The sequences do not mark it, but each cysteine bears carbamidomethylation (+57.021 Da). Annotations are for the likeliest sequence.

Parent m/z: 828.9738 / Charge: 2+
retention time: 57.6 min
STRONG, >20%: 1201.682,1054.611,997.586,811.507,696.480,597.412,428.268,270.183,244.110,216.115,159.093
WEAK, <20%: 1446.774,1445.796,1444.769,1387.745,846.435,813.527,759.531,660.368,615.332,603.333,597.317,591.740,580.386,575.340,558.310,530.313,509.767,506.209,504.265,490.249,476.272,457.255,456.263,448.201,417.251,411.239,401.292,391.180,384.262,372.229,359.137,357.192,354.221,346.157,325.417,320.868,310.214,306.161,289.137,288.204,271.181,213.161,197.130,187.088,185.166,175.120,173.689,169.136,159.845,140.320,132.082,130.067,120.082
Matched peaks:
175.120,y1 +R
288.204,y2 +L
401.292,y3 +I
597.412,y5 +PV
696.480,y6 +V
811.507,y7 +D
997.586,y8 +W
1054.611,y9 +G
1201.682,y10 +F
213.161,b2 +VL
270.183,b3 +G
456.263,b4 +W
603.333,b5 +F
846.435,b7 +GW
271.181,y2-NH3
384.262,y3-NH3
580.386,y5-NH3
185.166,a2
428.268,a4
575.340,a5
169.136,int(VP-CO)
197.130,int(VP)
216.115,int(GW-CO)
244.110,int(GW)
310.214,int(PVI)
357.192,int(LGW)
359.137,int(GWD)
391.180,int(GWF)
448.201,int(GWFG)
504.265,int(LGWF)
506.209,int(FGWD)
120.082,immonium F
159.093,immonium W
Match: VLGWFGWDVPVILR (confidence 0.99)
Mods: none; Molecular formula: C83H121N19O17; Calculated mass: 1655.9188 Da; Precursor error: +8.6 ppm; Bond coverage: 11 of 13; From protein: Cell growth regulator with RING finger domain protein 1 (CGRRF1, Q99675); Protein positions: 32-45; Species: Homo sapiens; Measured neutral mass: 1655.933 Da; Residues whose order the peaks leave open: V1-L2, P10-V11

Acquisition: Derived from Homo sapiens. Precursor fragmentation: HCD.